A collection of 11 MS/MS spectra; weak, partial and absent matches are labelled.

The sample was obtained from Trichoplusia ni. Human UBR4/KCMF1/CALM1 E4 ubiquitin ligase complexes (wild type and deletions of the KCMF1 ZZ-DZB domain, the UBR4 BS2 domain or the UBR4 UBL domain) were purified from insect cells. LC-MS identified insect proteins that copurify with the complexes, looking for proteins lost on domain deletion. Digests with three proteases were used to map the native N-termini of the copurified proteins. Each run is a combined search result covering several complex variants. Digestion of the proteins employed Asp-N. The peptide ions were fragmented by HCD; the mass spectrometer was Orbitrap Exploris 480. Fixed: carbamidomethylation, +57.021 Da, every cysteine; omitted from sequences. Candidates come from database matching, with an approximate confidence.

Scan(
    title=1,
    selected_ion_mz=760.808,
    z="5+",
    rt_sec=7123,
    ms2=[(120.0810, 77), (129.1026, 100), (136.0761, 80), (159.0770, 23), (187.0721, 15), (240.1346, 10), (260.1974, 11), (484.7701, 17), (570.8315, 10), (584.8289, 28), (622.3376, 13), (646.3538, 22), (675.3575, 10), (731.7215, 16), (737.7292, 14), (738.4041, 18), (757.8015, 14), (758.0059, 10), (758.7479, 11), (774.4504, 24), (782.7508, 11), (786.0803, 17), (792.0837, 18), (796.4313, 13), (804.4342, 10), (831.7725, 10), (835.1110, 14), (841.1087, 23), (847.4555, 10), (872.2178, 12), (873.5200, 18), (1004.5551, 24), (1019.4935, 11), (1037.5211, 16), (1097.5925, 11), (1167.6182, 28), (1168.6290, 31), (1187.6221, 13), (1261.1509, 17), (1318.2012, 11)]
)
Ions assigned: 260.1974 is y2 +KL, 646.3538 is y6, 774.4504 is y7 +K, 873.5200 is y8 +V, 1004.5551 is y9 +M, 1167.6182 is y10 +Y, 731.7215 is y18^3, 187.0721 is b2 +DA, 484.7701 is b8^2, 584.8289 is b10^2 +SL, 804.4342 is b14^2, 622.3376 is b16^3 +KE, 675.3575 is b6-H2O, 159.0770 is a2, 120.0810 is imm F, 136.0761 is imm Y, 1168.6290 is y10 isotope
Assignment: DAIQKHFKSLPVNEKEIMTYFIYMVKTNGNKL [very likely]
Explained intensity: 53% | From protein: Histone deacetylase complex subunit SAP30 homolog (LOC113508515, A0A7E5X2H6) | Position in protein: 138-169 | Order not shown by the fragments: D1-A2, I3-K8, S9-L10, P11-E14, K15-E16, I17-I22, T27-N30, K31-L32

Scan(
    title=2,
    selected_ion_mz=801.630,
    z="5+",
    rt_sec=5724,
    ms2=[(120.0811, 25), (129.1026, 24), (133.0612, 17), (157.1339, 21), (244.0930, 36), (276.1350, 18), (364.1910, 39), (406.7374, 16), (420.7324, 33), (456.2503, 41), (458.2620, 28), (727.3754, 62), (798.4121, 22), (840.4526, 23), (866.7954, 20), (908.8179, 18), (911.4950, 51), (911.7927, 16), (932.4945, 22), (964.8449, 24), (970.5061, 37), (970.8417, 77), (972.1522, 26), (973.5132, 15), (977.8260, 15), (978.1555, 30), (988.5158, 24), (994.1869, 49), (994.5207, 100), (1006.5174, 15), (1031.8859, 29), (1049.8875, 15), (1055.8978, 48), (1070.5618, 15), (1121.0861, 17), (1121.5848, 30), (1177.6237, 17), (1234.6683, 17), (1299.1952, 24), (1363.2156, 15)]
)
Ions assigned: 458.2620 is y5, 973.5132 is y9, 1006.5174 is y17^2, 1070.5618 is y18^2 +K, 1121.0861 is y19^2 +T, 1177.6237 is y20^2 +L, 908.8179 is y23^3 +QEL, 932.4945 is y24^3 +A, 970.5061 is y25^3 +N, 994.1869 is y26^3 +A, 1031.8859 is y27^3 +I, 244.0930 is b2 +DQ, 727.3754 is b6, 364.1910 is b6^2, 840.4526 is b7 +I, 420.7324 is b7^2, 911.4950 is b8 +A, 456.2503 is b8^2, 1234.6683 is b22^2, 120.0811 is imm F, 970.8417 is y25^3 isotope, 994.5207 is y26^3 isotope, 1121.5848 is y19^2 isotope
Assignment: DQVKQQIAIANAQELLTKMSEKCFKKCINKPGTAL [very likely]
Explained intensity: 68% | From protein: Mitochondrial import inner membrane translocase subunit (LOC113493127, A0A7E5VEL7) | Position in protein: 19-53 | Order not shown by the fragments: D1-Q2, V3-Q6, Q13-L15, M19-K22, C23-K26, C27-K30, P31-L35

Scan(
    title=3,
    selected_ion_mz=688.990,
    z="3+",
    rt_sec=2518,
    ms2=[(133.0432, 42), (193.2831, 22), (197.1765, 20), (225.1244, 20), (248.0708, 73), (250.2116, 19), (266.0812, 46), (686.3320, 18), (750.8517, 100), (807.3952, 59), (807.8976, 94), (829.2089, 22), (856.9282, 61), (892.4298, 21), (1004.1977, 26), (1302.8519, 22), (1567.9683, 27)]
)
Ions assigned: 266.0812 is y2 +CS, 686.3320 is b12^2, 750.8517 is b13^2 +E, 807.3952 is b14^2 +L, 856.9282 is b15^2 +V, 248.0708 is y2-H2O, 133.0432 is imm C(cam), 807.8976 is b14^2 isotope
Assignment: DDRENKKTGTPEELVSCS [very likely]
Explained intensity: 71% | From protein: Zinc finger protein ubi-d4 isoform X3 (LOC113494282, A0A7E5VJA1) | Position in protein: 409-426 | Order not shown by the fragments: D1-E12, C17-S18

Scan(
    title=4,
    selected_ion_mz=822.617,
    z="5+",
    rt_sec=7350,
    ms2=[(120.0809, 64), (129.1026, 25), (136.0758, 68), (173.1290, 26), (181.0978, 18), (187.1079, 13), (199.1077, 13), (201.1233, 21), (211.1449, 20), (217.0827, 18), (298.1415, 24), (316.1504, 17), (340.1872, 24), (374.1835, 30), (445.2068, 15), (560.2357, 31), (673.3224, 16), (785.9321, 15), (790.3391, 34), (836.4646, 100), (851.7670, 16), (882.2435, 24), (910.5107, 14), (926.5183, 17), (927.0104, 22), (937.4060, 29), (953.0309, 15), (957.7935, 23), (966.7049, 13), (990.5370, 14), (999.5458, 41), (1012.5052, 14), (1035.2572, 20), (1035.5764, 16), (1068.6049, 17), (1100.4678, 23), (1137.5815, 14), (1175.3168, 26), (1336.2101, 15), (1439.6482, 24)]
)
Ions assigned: 374.1835 is y3 +HAF, 790.3391 is y7, 937.4060 is y8 +F, 1100.4678 is y9 +Y, 1439.6482 is y12 +PLE, 217.0827 is b2 +DT, 316.1504 is b3 +V, 836.4646 is b15^2, 999.5458 is b18^2 +PTQ, 298.1415 is b3-H2O, 926.5183 is b17-H2O^2, 927.0104 is b17-NH3^2, 990.5370 is b18-H2O^2, 173.1290 is internal-TV-CO, 181.0978 is internal-PT-H2O, 187.1079 is internal-SV, 199.1077 is internal-PT, 201.1233 is internal-TV, 211.1449 is internal-LP, 340.1872 is internal-PLE, 445.2068 is internal-PFAE, 560.2357 is internal-PFAED, 673.3224 is internal-PFAEDL, 120.0809 is imm F, 136.0758 is imm Y
Assignment: DTVLPLKKHNSPPPFPTQPFAEDLPLEYFDDSVHAF [very likely]
Explained intensity: 73% | From protein: Large ribosomal subunit protein uL3m (LOC113493294, A0A7E5VFE7) | Position in protein: 313-348 | Order not shown by the fragments: D1-T2, L4-F15, P16-Q18, P19-L24, P25-E27, D30-V33, H34-F36

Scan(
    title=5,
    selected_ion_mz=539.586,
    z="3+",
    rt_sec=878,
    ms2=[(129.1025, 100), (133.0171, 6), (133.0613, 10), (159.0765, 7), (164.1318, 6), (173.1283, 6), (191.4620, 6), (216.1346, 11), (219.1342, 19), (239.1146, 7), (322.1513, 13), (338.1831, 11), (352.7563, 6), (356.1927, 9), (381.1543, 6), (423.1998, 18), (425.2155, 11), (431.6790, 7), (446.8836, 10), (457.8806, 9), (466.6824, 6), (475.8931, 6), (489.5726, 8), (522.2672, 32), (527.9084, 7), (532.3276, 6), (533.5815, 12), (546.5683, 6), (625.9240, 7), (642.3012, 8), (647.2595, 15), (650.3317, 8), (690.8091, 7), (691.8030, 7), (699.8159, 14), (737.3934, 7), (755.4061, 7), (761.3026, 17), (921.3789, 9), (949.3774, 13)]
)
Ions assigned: 219.1342 is y2 +TV, 356.1927 is y3 +H, 755.4061 is y7, 647.2595 is b5, 761.3026 is b6 +N, 381.1543 is b6^2, 431.6790 is b7^2 +T, 949.3774 is b8 +S, 699.8159 is b12^2, 338.1831 is y3-H2O, 425.2155 is y4-H2O, 522.2672 is y5-H2O, 737.3934 is y7-H2O, 466.6824 is b8-NH3^2, 690.8091 is b12-H2O^2, 533.5815 is parent-H2O^3, 216.1346 is internal-SK, 239.1146 is internal-HT, 322.1513 is internal-PSH, 423.1998 is internal-PSHT
Assignment: DTRCNNTSKPSHTV [very likely]
Explained intensity: 50% | From protein: Probable histone-binding protein Caf1 (LOC113509042, A0A7E5X604) | Position in protein: 258-271 | Order not shown by the fragments: D1-N5, K9-S11, T13-V14

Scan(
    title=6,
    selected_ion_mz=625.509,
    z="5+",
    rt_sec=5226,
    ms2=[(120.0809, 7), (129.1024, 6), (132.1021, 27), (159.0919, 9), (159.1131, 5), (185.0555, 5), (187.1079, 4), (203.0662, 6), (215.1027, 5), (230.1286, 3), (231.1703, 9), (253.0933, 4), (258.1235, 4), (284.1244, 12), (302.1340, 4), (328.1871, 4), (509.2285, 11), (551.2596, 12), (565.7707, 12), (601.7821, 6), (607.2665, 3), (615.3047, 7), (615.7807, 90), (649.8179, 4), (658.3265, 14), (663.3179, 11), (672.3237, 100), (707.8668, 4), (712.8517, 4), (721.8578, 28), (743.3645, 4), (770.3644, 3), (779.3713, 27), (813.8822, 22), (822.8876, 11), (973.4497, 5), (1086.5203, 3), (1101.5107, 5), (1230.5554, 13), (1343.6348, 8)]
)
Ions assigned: 132.1021 is y1 +L, 253.0933 is b2 +DH, 509.2285 is b9^2, 565.7707 is b10^2 +L, 615.3047 is b11^2 +V, 120.0809 is imm F
Assignment: DHAEAEARHLVFEADTDADEKLTKGEIL [toss-up]

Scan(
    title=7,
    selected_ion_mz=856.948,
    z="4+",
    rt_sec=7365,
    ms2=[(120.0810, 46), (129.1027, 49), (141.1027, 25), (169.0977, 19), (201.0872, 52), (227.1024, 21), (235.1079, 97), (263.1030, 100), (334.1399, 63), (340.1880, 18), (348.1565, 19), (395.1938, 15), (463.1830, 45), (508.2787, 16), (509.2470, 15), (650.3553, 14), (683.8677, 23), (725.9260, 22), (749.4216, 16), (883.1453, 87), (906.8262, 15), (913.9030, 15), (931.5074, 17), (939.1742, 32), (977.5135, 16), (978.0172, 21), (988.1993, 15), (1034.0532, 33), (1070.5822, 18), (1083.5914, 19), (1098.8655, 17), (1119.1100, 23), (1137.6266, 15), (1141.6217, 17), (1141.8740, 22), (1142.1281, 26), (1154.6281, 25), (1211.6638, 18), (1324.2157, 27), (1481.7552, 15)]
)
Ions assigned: 509.2470 is y6, 683.8677 is y14^2, 1481.7552 is y15 +D, 977.5135 is y20^2, 1034.0532 is y21^2 +L, 1083.5914 is y22^2 +V, 1119.1100 is y23^2 +A, 1154.6281 is y24^2 +A, 1324.2157 is y27^2 +PEL, 883.1453 is y27^3, 906.8262 is y28^3 +A, 939.1742 is y29^3 +P, 988.1993 is y30^3 +F, 263.1030 is b2 +DF, 334.1399 is b3 +A, 463.1830 is b4 +E, 235.1079 is a2, 141.1027 is internal-PA-CO, 169.0977 is internal-PA, 201.0872 is internal-AE, 227.1024 is internal-PE, 340.1880 is internal-PEL, 348.1565 is internal-FAE, 395.1938 is internal-PAPE, 508.2787 is internal-PAPEL, 120.0810 is imm F, 978.0172 is y20^2 isotope
Assignment: DFAEFPAPELAAVLSSKAVDVGTIRYPAPAGGHA [very likely]
Explained intensity: 77% | From protein: Uncharacterized protein LOC113508750 (LOC113508750, A0A7E5X346) | Position in protein: 136-169 | Order not shown by the fragments: D1-F2, P8-L10, S15-V19, V21-A28, P29-A34

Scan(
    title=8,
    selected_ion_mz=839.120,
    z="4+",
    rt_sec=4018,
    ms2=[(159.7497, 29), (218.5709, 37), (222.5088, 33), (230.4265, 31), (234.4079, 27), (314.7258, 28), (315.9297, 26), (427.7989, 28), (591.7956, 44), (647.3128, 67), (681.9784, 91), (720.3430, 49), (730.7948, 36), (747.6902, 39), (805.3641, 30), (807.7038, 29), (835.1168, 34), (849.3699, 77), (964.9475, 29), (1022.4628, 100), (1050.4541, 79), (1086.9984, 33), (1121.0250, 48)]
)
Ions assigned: 647.3128 is y6, 849.3699 is y8 +SD, 1050.4541 is y10 +NS, 591.7956 is b9^2, 964.9475 is b15^2, 1022.4628 is b16^2 +D, 681.9784 is b16^3
Assignment: DVVRNFQWHMERSQDDIM[+15.9949]NSSDGARESQ [toss-up]

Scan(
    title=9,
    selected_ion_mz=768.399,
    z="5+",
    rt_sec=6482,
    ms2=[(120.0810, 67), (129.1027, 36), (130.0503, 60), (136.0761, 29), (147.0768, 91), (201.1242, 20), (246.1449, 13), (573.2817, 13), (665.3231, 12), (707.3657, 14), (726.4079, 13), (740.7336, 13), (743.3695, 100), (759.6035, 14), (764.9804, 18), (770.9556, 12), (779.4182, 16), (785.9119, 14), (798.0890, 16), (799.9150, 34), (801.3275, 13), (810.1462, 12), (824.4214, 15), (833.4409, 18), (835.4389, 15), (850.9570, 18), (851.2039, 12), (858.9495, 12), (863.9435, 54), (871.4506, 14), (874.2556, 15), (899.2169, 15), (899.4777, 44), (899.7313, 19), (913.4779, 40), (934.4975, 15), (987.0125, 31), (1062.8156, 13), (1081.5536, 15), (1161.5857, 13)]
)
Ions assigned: 147.0768 is y1 +Q, 246.1449 is y2 +V, 573.2817 is b9^2, 665.3231 is b11^2 +PS, 743.3695 is b13^2 +VG, 799.9150 is b14^2 +I, 863.9435 is b15^2 +Q, 913.4779 is b16^2 +V, 987.0125 is b17^2 +F, 130.0503 is y1-NH3, 120.0810 is imm F
Assignment: DRMIAIRCEPSVGIQVFIAQSPRKDFFTSELVQ [very likely]
Explained intensity: 51% | From protein: Mediator of RNA polymerase II transcription subunit 17 (LOC113497471, A0A7E5VWX9) | Position in protein: 572-604 | Order not shown by the fragments: D1-E9, P10-S11, V12-G13, I18-L31

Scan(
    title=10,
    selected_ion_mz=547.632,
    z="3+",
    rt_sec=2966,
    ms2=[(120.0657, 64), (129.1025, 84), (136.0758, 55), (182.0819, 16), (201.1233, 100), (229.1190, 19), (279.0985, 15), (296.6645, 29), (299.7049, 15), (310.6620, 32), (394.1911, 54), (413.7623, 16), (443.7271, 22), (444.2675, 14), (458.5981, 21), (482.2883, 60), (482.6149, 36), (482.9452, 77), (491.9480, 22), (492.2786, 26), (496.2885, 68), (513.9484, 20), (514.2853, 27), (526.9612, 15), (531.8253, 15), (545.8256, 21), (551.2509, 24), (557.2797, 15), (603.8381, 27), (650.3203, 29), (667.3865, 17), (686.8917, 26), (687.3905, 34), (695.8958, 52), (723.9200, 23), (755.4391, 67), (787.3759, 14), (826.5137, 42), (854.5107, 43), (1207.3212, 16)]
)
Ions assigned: 120.0657 is y1 +T, 551.2509 is y5, 650.3203 is y6 +V, 787.3759 is y7 +H, 394.1911 is y7^2, 443.7271 is y8^2 +V, 755.4391 is b6, 854.5107 is b7 +V, 496.2885 is b8^2 +H, 545.8256 is b9^2 +V, 667.3865 is b11^2 +DK, 695.8958 is b12^2 +G, 686.8917 is b12-H2O^2, 826.5137 is a7, 687.3905 is b12-H2O^2 isotope
Assignment: DRKILEVHVDKGMT [near certain]
Explained intensity: 42% | From protein: DnaJ homolog subfamily A member 1 (LOC113500490, A0A7E5W8U8) | Position in protein: 210-223 | Order not shown by the fragments: D1-E6, D10-K11

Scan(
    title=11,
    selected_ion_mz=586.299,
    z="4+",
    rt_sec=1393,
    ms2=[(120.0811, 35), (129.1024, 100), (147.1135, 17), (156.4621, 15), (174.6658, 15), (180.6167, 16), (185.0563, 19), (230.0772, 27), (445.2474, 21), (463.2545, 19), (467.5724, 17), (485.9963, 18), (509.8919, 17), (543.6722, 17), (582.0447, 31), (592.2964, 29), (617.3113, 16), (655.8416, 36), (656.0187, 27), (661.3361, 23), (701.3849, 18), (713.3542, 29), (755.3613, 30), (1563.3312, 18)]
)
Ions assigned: 147.1135 is y1 +K, 463.2545 is y4 +TQS, 592.2964 is y5 +E, 755.3613 is y6 +Y, 655.8416 is y11^2, 713.3542 is y12^2 +D, 656.0187 is y17^3, 230.0772 is b2 +DN, 129.1024 is y1-H2O, 445.2474 is y4-H2O, 582.0447 is parent-NH3^4, 120.0811 is imm F
Assignment: DNFKAKNVDAKNKNYETQSK [very likely]
Explained intensity: 66% | From protein: Uncharacterized protein LOC113495061 isoform X1 (LOC113495061, A0A7E5VME9) | Position in protein: 131-150 | Order not shown by the fragments: D1-N2, K4-V8, A10-N14, T17-S19